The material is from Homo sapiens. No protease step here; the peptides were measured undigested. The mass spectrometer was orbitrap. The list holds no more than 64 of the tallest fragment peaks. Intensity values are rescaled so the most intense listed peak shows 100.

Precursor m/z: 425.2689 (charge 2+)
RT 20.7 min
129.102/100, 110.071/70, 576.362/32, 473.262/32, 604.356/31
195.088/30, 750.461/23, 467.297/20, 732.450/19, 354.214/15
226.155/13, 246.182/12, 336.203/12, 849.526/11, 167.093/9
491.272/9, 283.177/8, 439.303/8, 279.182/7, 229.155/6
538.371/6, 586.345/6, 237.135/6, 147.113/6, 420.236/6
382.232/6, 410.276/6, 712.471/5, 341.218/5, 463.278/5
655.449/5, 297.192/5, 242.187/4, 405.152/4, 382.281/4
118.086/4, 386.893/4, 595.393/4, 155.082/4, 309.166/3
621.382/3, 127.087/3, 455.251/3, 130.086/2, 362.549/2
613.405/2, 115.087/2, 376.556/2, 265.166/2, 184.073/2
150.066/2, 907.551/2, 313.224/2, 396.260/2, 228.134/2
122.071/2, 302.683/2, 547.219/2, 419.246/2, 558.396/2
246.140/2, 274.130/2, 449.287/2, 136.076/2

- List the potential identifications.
  HGPKALKV
Certainty: 99%
Close rivals: none found

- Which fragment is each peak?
  118.086 -> y1, 246.182 -> y2, 558.396 -> y5, 655.449 -> y6, 712.471 -> y7, 195.088 -> b2, 420.236 -> b4, 491.272 -> b5, 246.140 -> b5^2, 604.356 -> b6, 302.683 -> b6^2, 732.450 -> b7, 229.155 -> y2-NH3, 274.130 -> b3-H2O, 473.262 -> b5-H2O, 237.135 -> b5-H2O^2, 586.345 -> b6-H2O, 167.093 -> a2, 463.278 -> a5, 576.362 -> a6, 849.526 -> prec, 127.087 -> internal GP-CO, 155.082 -> internal GP, 226.155 -> internal PK, 242.187 -> internal LK, 283.177 -> internal GPK, 297.192 -> internal PKA, 313.224 -> internal KAL, 354.214 -> internal GPKA, 410.276 -> internal PKAL, 538.371 -> internal PKALK, 110.071 -> imm. H

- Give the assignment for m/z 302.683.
  m/z 302.683 is labelled b6^2, which refers to the first 6 residues (HGPKAL), charge 2+.

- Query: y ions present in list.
  y1, y2, y5, y6 and y7.

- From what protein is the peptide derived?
  Clustered mitochondria protein homolog (CLUH, O75153), residues 1138 to 1145.